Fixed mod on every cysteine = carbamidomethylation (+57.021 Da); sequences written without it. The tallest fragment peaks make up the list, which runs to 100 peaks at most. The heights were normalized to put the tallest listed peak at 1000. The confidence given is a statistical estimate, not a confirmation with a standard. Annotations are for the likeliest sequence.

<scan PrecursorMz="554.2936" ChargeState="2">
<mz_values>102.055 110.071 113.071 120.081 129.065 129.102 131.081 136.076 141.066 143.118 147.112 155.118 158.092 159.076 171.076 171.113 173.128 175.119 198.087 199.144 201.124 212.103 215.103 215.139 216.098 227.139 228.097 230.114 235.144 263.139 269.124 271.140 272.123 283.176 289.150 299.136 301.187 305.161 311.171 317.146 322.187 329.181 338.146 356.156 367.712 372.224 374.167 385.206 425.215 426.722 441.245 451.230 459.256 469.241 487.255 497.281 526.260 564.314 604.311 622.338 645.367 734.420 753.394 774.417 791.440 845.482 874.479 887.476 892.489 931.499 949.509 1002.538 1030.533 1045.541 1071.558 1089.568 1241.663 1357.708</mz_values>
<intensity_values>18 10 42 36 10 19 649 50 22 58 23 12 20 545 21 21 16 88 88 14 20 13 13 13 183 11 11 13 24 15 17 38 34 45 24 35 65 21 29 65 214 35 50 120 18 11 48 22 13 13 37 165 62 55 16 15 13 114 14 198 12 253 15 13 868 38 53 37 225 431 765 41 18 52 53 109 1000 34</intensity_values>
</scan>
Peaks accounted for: 175.119 [y1 +R] | 322.187 [y2 +F] | 451.230 [y3 +E] | 564.314 [y4 +L] | 311.171 [y5^2 +G] | 734.420 [y6 +I] | 367.712 [y6^2] | 791.440 [y7 +G] | 892.489 [y8 +T] | 949.509 [y9 +G] | 159.076 [b2 +SA] | 216.098 [b3 +G] | 317.146 [b4 +T] | 374.167 [b5 +G] | 487.255 [b6 +I] | 158.092 [y1-NH3] | 305.161 [y2-NH3] | 604.311 [y5-NH3] | 774.417 [y7-NH3] | 874.479 [y8-H2O] | 931.499 [y9-H2O] | 1002.538 [y10-H2O] | 141.066 [b2-H2O] | 198.087 [b3-H2O] | 299.136 [b4-H2O] | 356.156 [b5-H2O] | 469.241 [b6-H2O] | 526.260 [b7-H2O] | 131.081 [a2] | 289.150 [a4] | 459.256 [a6] | 129.065 [internal AG] | 143.118 [internal GI-CO] | 171.113 [internal GI] | 212.103 [internal AGT-H2O] | 230.114 [internal AGT] | 329.181 [internal GTGI] | 102.055 [immonium E] | 120.081 [immonium F]
Top candidate: SAGTGIGLEFR, probability 0.99
PTMs: none; Theoretical neutral mass: 1106.5720 Da; Cleavages seen: 9 of 10; Order not shown by the fragments: S1-A2

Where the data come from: organism=Nicotiana benthamiana. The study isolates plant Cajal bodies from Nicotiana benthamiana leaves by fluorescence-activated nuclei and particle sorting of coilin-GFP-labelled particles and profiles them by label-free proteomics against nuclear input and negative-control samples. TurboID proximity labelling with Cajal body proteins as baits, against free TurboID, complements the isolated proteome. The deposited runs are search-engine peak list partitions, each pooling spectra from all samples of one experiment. The sample: material: leaf nuclear fractions and isolated Cajal bodies; extract: fluorescence-activated sorted nuclei and particles, crosslink reversed; method: label-free, Orbitrap Exploris 480, top20 HCD; pooled peak list. The peptides result from digestion with trypsin. Where isotope peaks gave a fragment's charge, it was converted to its singly charged m/z.